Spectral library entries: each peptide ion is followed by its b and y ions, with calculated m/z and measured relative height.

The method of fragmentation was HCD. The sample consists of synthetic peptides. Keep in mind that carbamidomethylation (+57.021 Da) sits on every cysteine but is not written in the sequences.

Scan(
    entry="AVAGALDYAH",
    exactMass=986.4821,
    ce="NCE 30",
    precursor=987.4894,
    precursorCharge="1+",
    msms=[(156.077, 100, "y1"), (171.113, 12, "b2"), (227.114, 54, "y2"), (242.150, 18, "b3"), (299.171, 16, "b4"), (370.208, 50, "b5"), (390.177, 59, "y3"), (483.293, 17, "b6"), (505.204, 52, "y4"), (598.320, 38, "b7"), (618.288, 23, "y5"), (689.325, 13, "y6"), (746.347, 30, "y7"), (761.383, 25, "b8"), (817.384, 30, "y8"), (832.420, 24, "b9")]
)

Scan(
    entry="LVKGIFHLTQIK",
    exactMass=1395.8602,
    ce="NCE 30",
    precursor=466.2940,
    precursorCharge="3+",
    msms=[(147.113, 19, "y1"), (213.160, 14, "b2"), (260.197, 11, "y2"), (370.227, 12, "y6++"), (388.255, 4, "y3"), (398.247, 5, "b7++"), (443.761, 10, "y7++"), (489.303, 22, "y4"), (500.303, 2, "y8++"), (505.313, 2, "b9++"), (528.814, 37, "y9++"), (569.343, 5, "b10++"), (592.861, 100, "y10++"), (602.387, 25, "y5"), (642.395, 21, "y11++"), (658.429, 4, "b6"), (739.446, 15, "y6"), (795.488, 3, "b7"), (886.515, 12, "y7"), (999.599, 2, "y8"), (1056.620, 11, "y9"), (1137.678, 2, "b10")]
)

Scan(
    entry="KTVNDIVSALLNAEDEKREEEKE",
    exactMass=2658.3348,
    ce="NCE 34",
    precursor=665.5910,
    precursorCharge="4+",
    msms=[(148.060, 12, "y1"), (230.150, 2, "b2"), (276.155, 16, "y2"), (279.648, 4, "b5++"), (329.218, 3, "b3"), (336.190, 6, "b6++"), (385.724, 6, "b7++"), (405.198, 9, "y3"), (429.240, 7, "b8++"), (443.261, 2, "b4"), (464.759, 2, "b9++"), (474.243, 3, "y7++"), (502.562, 2, "y12+++"), (521.301, 3, "b10++"), (534.241, 2, "y4"), (538.765, 3, "y8++"), (558.288, 64, "b5"), (577.951, 3, "y14+++"), (596.278, 8, "y9++"), (601.630, 1, "y15+++"), (630.641, 2, "y16+++"), (660.799, 14, "y10++"), (663.283, 2, "y5"), (670.383, 1, "b13++"), (671.372, 61, "b6"), (696.318, 32, "y11++"), (753.339, 100, "y12++"), (770.441, 18, "b7"), (795.403, 1, "b21+++"), (809.881, 79, "y13++"), (819.384, 5, "y6"), (857.473, 10, "b8"), (866.423, 28, "y14++"), (901.942, 16, "y15++"), (928.510, 30, "b9"), (945.458, 50, "y16++"), (947.479, 5, "y7"), (994.992, 10, "y17++"), (1041.594, 13, "b10"), (1076.522, 4, "y8"), (1191.549, 5, "y9"), (1320.591, 4, "y10"), (1391.629, 2, "y11"), (1505.671, 1, "y12")]
)

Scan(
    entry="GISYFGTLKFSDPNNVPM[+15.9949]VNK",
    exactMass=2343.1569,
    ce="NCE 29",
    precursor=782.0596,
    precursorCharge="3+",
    msms=[(147.113, 7, "y1"), (171.113, 21, "b2"), (258.145, 18, "b3"), (261.156, 12, "y2"), (302.660, 3, "y5++"), (360.224, 7, "y3"), (421.208, 3, "b4"), (507.260, 4, "y4"), (514.763, 21, "y9++"), (604.312, 100, "y5"), (689.327, 3, "y12++"), (703.381, 10, "y6"), (753.375, 9, "y13++"), (764.378, 3, "b14++"), (809.917, 3, "y14++"), (817.424, 10, "y7"), (839.430, 4, "b8"), (860.440, 7, "y15++"), (888.951, 13, "y16++"), (931.467, 10, "y8"), (962.485, 17, "y17++"), (1028.519, 28, "y9"), (1044.017, 6, "y18++"), (1087.533, 15, "y19++"), (1114.593, 4, "b10"), (1143.546, 4, "y10"), (1201.625, 4, "b11"), (1230.578, 6, "y11"), (1316.652, 16, "b12"), (1377.647, 5, "y12")]
)

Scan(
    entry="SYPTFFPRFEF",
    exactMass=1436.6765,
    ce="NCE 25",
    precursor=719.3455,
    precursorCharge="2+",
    msms=[(166.086, 2, "y1"), (251.103, 5, "b2"), (594.298, 100, "y9++"), (675.830, 2, "y10++"), (695.351, 13, "y5"), (842.420, 12, "y6"), (989.488, 14, "y7"), (1090.536, 7, "y8"), (1187.588, 16, "y9")]
)

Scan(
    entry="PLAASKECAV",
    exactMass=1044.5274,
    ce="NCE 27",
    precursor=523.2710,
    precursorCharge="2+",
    msms=[(118.086, 3, "y1"), (189.123, 4, "y2"), (211.144, 47, "b2"), (282.181, 21, "b3"), (349.154, 2, "y3"), (353.218, 7, "b4"), (429.213, 5, "b8++"), (440.250, 2, "b5"), (464.731, 14, "b9++"), (474.745, 1, "y9++"), (568.345, 1, "b6"), (606.292, 4, "y5"), (693.324, 17, "y6"), (697.388, 2, "b7"), (764.361, 28, "y7"), (835.398, 100, "y8"), (857.419, 3, "b8"), (928.456, 4, "b9"), (948.482, 28, "y9")]
)

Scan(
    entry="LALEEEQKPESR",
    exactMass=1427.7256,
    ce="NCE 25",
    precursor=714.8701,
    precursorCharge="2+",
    msms=[(175.119, 4, "y1"), (185.128, 26, "b2"), (262.151, 39, "y2"), (298.213, 15, "b3"), (391.194, 3, "y3"), (427.255, 12, "b4"), (437.225, 1, "y7++"), (488.246, 100, "y4"), (501.746, 13, "y8++"), (556.298, 8, "b5"), (566.267, 28, "y9++"), (616.341, 28, "y5"), (622.810, 90, "y10++"), (658.328, 35, "y11++"), (685.340, 14, "b6"), (744.400, 29, "y6"), (813.399, 18, "b7"), (873.442, 26, "y7"), (941.494, 19, "b8"), (1002.485, 34, "y8"), (1131.528, 23, "y9"), (1167.589, 16, "b10"), (1244.612, 9, "y10"), (1254.621, 2, "b11")]
)